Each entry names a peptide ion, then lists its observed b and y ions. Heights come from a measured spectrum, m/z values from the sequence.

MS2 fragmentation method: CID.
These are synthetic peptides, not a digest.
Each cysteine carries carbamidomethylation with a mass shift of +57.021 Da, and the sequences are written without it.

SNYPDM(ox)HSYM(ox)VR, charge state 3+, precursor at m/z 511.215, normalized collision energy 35
mz=175.1190, i=15, annotation=y1
mz=202.0822, i=175, annotation=b2
mz=211.1150, i=1, annotation=y3^2
mz=274.1874, i=3, annotation=y2
mz=336.1627, i=1, annotation=y5^2
mz=365.1456, i=126, annotation=b3
mz=404.6922, i=19, annotation=y6^2
mz=421.2228, i=11, annotation=y3
mz=431.1634, i=3, annotation=b7^2
mz=462.1983, i=21, annotation=b4
mz=478.2099, i=92, annotation=y7^2
mz=535.7233, i=93, annotation=y8^2
mz=556.2111, i=3, annotation=b9^2
mz=577.2253, i=10, annotation=b5
mz=584.2497, i=999, annotation=y9^2
mz=584.2861, i=999, annotation=y4
mz=665.7814, i=651, annotation=y10^2
mz=671.3181, i=9, annotation=y5
mz=679.2630, i=26, annotation=b11^2
mz=722.8029, i=12, annotation=y11^2
mz=724.2607, i=1, annotation=b6
mz=808.3770, i=8, annotation=y6
mz=948.3516, i=2, annotation=b8
mz=955.4124, i=2, annotation=y7
mz=1070.4393, i=1, annotation=y8

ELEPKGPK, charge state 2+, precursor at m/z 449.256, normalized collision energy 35
mz=147.1128, i=49, annotation=y1
mz=215.1446, i=243, annotation=y4^2
mz=243.1339, i=192, annotation=b2
mz=244.1656, i=95, annotation=y2
mz=301.1870, i=211, annotation=y3
mz=327.6765, i=130, annotation=b6^2
mz=328.1923, i=130, annotation=y6^2
mz=372.1765, i=303, annotation=b3
mz=376.2029, i=36, annotation=b7^2
mz=384.7343, i=180, annotation=y7^2
mz=429.2820, i=166, annotation=y4
mz=526.3348, i=999, annotation=y5
mz=597.3243, i=19, annotation=b5
mz=654.3457, i=60, annotation=b6
mz=655.3774, i=348, annotation=y6
mz=751.3985, i=77, annotation=b7
mz=768.4614, i=16, annotation=y7

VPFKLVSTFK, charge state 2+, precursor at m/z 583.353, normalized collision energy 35
mz=197.1284, i=24, annotation=b2
mz=293.1916, i=1, annotation=b5^2
mz=294.1812, i=24, annotation=y2
mz=344.1969, i=23, annotation=b3
mz=386.2418, i=2, annotation=b7^2
mz=395.2289, i=24, annotation=y3
mz=411.7578, i=21, annotation=y7^2
mz=472.2918, i=41, annotation=b4
mz=482.2609, i=86, annotation=y4
mz=485.2920, i=100, annotation=y8^2
mz=510.2999, i=12, annotation=b9^2
mz=533.8184, i=999, annotation=y9^2
mz=585.3759, i=6, annotation=b5
mz=684.4443, i=58, annotation=b6
mz=694.4134, i=224, annotation=y6
mz=771.4763, i=14, annotation=b7
mz=822.5084, i=145, annotation=y7
mz=872.5240, i=24, annotation=b8
mz=969.5768, i=160, annotation=y8
mz=1019.5924, i=50, annotation=b9
mz=1066.6295, i=35, annotation=y9

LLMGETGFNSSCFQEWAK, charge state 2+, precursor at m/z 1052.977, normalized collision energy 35
mz=358.2159, i=15, annotation=b3
mz=404.2292, i=153, annotation=y3
mz=415.2374, i=18, annotation=b4
mz=533.2719, i=175, annotation=y4
mz=544.2800, i=91, annotation=b5
mz=645.3276, i=133, annotation=b6
mz=661.3304, i=174, annotation=y5
mz=702.3061, i=102, annotation=y11^2
mz=702.3491, i=102, annotation=b7
mz=781.3406, i=71, annotation=y13^2
mz=808.3988, i=222, annotation=y6
mz=845.8619, i=26, annotation=y14^2
mz=849.4175, i=153, annotation=b8
mz=874.3727, i=235, annotation=y15^2
mz=939.8929, i=999, annotation=y16^2
mz=963.4604, i=164, annotation=b9
mz=968.4294, i=298, annotation=y7
mz=996.4349, i=50, annotation=y17^2
mz=1050.4924, i=2, annotation=b10
mz=1055.4615, i=19, annotation=y8
mz=1137.5245, i=56, annotation=b11
mz=1142.4935, i=458, annotation=y9
mz=1256.5365, i=641, annotation=y10
mz=1297.5552, i=61, annotation=b12
mz=1403.6049, i=228, annotation=y11
mz=1444.6235, i=104, annotation=b13
mz=1460.6263, i=571, annotation=y12
mz=1561.6740, i=439, annotation=y13
mz=1572.6821, i=99, annotation=b14
mz=1690.7166, i=51, annotation=y14
mz=1701.7247, i=116, annotation=b15
mz=1747.7380, i=105, annotation=y15
mz=1878.7786, i=23, annotation=y16
mz=1887.8041, i=73, annotation=b16
mz=1958.8412, i=62, annotation=b17
mz=1991.8627, i=3, annotation=y17

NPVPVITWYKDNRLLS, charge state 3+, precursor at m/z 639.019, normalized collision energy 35
mz=212.1030, i=16, annotation=b2
mz=219.1339, i=4, annotation=y2
mz=311.1714, i=62, annotation=b3
mz=332.2180, i=2, annotation=y3
mz=359.1981, i=2, annotation=y6^2
mz=408.2242, i=2, annotation=b4
mz=423.2456, i=4, annotation=y7^2
mz=488.3191, i=8, annotation=y4
mz=504.7773, i=13, annotation=y8^2
mz=507.2926, i=6, annotation=b5
mz=597.8170, i=4, annotation=y9^2
mz=599.8346, i=4, annotation=b10^2
mz=602.3621, i=53, annotation=y5
mz=620.3766, i=59, annotation=b6
mz=648.3408, i=10, annotation=y10^2
mz=657.3481, i=3, annotation=b11^2
mz=704.8828, i=18, annotation=y11^2
mz=714.3695, i=3, annotation=b12^2
mz=717.3890, i=11, annotation=y6
mz=721.4243, i=4, annotation=b7
mz=754.4170, i=16, annotation=y12^2
mz=792.4201, i=5, annotation=b13^2
mz=802.9434, i=999, annotation=y13^2
mz=845.4839, i=6, annotation=y7
mz=848.9621, i=5, annotation=b14^2
mz=852.4776, i=64, annotation=y14^2
mz=901.0040, i=15, annotation=y15^2
mz=905.5042, i=4, annotation=b15^2
mz=907.5036, i=2, annotation=b8
mz=1008.5472, i=4, annotation=y8
mz=1070.5669, i=2, annotation=b9
mz=1194.6266, i=1, annotation=y9
mz=1198.6619, i=1, annotation=b10
mz=1295.6743, i=1, annotation=y10
mz=1313.6888, i=1, annotation=b11
mz=1408.7583, i=1, annotation=y11

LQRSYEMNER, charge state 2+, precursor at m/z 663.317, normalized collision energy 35
mz=242.1499, i=103, annotation=b2
mz=304.1616, i=84, annotation=y2
mz=389.1981, i=12, annotation=b6^2
mz=398.2510, i=225, annotation=b3
mz=418.2045, i=57, annotation=y3
mz=421.1791, i=5, annotation=y6^2
mz=454.7184, i=23, annotation=b7^2
mz=464.6951, i=7, annotation=y7^2
mz=485.2831, i=51, annotation=b4
mz=511.7398, i=39, annotation=b8^2
mz=542.7457, i=269, annotation=y8^2
mz=549.2449, i=999, annotation=y4
mz=606.7750, i=123, annotation=y9^2
mz=648.3464, i=294, annotation=b5
mz=678.2875, i=200, annotation=y5
mz=777.3890, i=977, annotation=b6
mz=841.3509, i=280, annotation=y6
mz=908.4294, i=221, annotation=b7
mz=928.3829, i=739, annotation=y7
mz=1022.4724, i=244, annotation=b8
mz=1084.4840, i=24, annotation=y8
mz=1151.5150, i=761, annotation=b9

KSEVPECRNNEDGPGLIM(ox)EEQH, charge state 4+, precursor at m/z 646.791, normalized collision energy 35
mz=207.0926, i=2, annotation=y3^2
mz=216.1343, i=13, annotation=b2
mz=271.1526, i=5, annotation=b5^2
mz=271.6139, i=5, annotation=y4^2
mz=284.1353, i=11, annotation=y2
mz=329.4956, i=3, annotation=b8^3
mz=345.1316, i=82, annotation=y5^2
mz=345.1768, i=82, annotation=b3
mz=367.5099, i=3, annotation=b9^3
mz=405.5243, i=3, annotation=b10^3
mz=413.1779, i=32, annotation=y3
mz=444.2453, i=22, annotation=b4
mz=448.5385, i=6, annotation=b11^3
mz=458.2157, i=23, annotation=y7^2
mz=486.8808, i=5, annotation=b12^3
mz=493.7398, i=5, annotation=b8^2
mz=535.2527, i=66, annotation=y9^2
mz=538.2388, i=14, annotation=b14^3
mz=541.2980, i=19, annotation=b5
mz=542.2205, i=140, annotation=y4
mz=557.2460, i=88, annotation=b15^3
mz=563.7635, i=27, annotation=y10^2
mz=585.5969, i=40, annotation=y15^3
mz=594.9407, i=102, annotation=b16^3
mz=607.7828, i=19, annotation=b10^2
mz=621.2770, i=31, annotation=y11^2
mz=632.6354, i=128, annotation=b17^3
mz=638.9405, i=4, annotation=y16^3
mz=670.3406, i=42, annotation=b6
mz=672.3041, i=68, annotation=b11^2
mz=681.6472, i=154, annotation=b18^3
mz=681.9547, i=154, annotation=y17^3
mz=685.7983, i=9, annotation=y12^2
mz=689.2559, i=485, annotation=y5
mz=714.3056, i=14, annotation=y18^3
mz=724.6614, i=49, annotation=b19^3
mz=729.8175, i=57, annotation=b12^2
mz=747.3284, i=10, annotation=y19^3
mz=758.3282, i=176, annotation=b13^2
mz=767.6756, i=31, annotation=b20^3
mz=790.3426, i=11, annotation=y20^3
mz=799.8412, i=11, annotation=y14^2
mz=802.3400, i=218, annotation=y6
mz=806.8546, i=10, annotation=b14^2
mz=810.3618, i=38, annotation=b21^3
mz=819.3533, i=42, annotation=y21^3
mz=830.3713, i=9, annotation=b7
mz=835.3654, i=437, annotation=b15^2
mz=877.8918, i=19, annotation=y15^2
mz=891.9074, i=999, annotation=b16^2
mz=915.4241, i=14, annotation=y7
mz=948.4495, i=250, annotation=b17^2
mz=957.9071, i=5, annotation=y16^2
mz=972.4455, i=15, annotation=y8
mz=986.4724, i=3, annotation=b8
mz=1021.9672, i=10, annotation=b18^2
mz=1022.4284, i=20, annotation=y17^2
mz=1069.4983, i=5, annotation=y9
mz=1086.4884, i=3, annotation=b19^2
mz=1100.5153, i=1, annotation=b9
mz=1120.4890, i=5, annotation=y19^2
mz=1126.5198, i=1, annotation=y10
mz=1151.0098, i=2, annotation=b20^2
mz=1214.5582, i=1, annotation=b10
mz=1228.5262, i=1, annotation=y21^2
mz=1241.5466, i=1, annotation=y11
mz=1343.6008, i=1, annotation=b11
mz=1370.5892, i=1, annotation=y12
mz=1458.6278, i=1, annotation=b12
mz=1612.7020, i=1, annotation=b14
mz=1669.7235, i=1, annotation=b15

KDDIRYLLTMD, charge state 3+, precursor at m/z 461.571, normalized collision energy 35
mz=134.0448, i=31, annotation=y1
mz=180.0817, i=1, annotation=b3^2
mz=244.1292, i=1, annotation=b2
mz=265.0853, i=34, annotation=y2
mz=359.1561, i=13, annotation=b3
mz=366.1329, i=16, annotation=y3
mz=396.2060, i=8, annotation=b6^2
mz=452.7480, i=50, annotation=b7^2
mz=456.2364, i=1, annotation=y7^2
mz=472.2402, i=1, annotation=b4
mz=479.2170, i=9, annotation=y4
mz=509.2900, i=58, annotation=b8^2
mz=512.7784, i=10, annotation=y8^2
mz=559.8138, i=148, annotation=b9^2
mz=570.2919, i=7, annotation=y9^2
mz=625.3341, i=999, annotation=b10^2
mz=627.8054, i=5, annotation=y10^2
mz=755.3644, i=2, annotation=y6
mz=791.4046, i=3, annotation=b6
mz=904.4887, i=1, annotation=b7
mz=1017.5728, i=1, annotation=b8
mz=1118.6205, i=1, annotation=b9

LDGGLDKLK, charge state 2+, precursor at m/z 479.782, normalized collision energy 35
mz=147.1128, i=41, annotation=y1
mz=229.1183, i=206, annotation=b2
mz=260.1969, i=46, annotation=y2
mz=286.1397, i=30, annotation=b3
mz=308.7050, i=19, annotation=y5^2
mz=337.2158, i=12, annotation=y6^2
mz=343.1612, i=60, annotation=b4
mz=365.7265, i=999, annotation=y7^2
mz=388.2918, i=220, annotation=y3
mz=423.2400, i=366, annotation=y8^2
mz=456.2453, i=28, annotation=b5
mz=503.3188, i=163, annotation=y4
mz=571.2722, i=125, annotation=b6
mz=616.4028, i=59, annotation=y5
mz=673.4243, i=65, annotation=y6
mz=699.3672, i=31, annotation=b7
mz=730.4457, i=643, annotation=y7
mz=812.4512, i=153, annotation=b8
mz=845.4727, i=133, annotation=y8

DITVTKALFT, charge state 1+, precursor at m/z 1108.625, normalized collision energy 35
mz=330.1660, i=24, annotation=b3
mz=380.2180, i=4, annotation=y3
mz=429.2344, i=58, annotation=b4
mz=451.2551, i=4, annotation=y4
mz=530.2820, i=164, annotation=b5
mz=579.3501, i=89, annotation=y5
mz=658.3770, i=77, annotation=b6
mz=680.3978, i=122, annotation=y6
mz=729.4141, i=557, annotation=b7
mz=779.4662, i=37, annotation=y7
mz=842.4982, i=950, annotation=b8
mz=880.5139, i=38, annotation=y8
mz=989.5666, i=999, annotation=b9
mz=993.5979, i=72, annotation=y9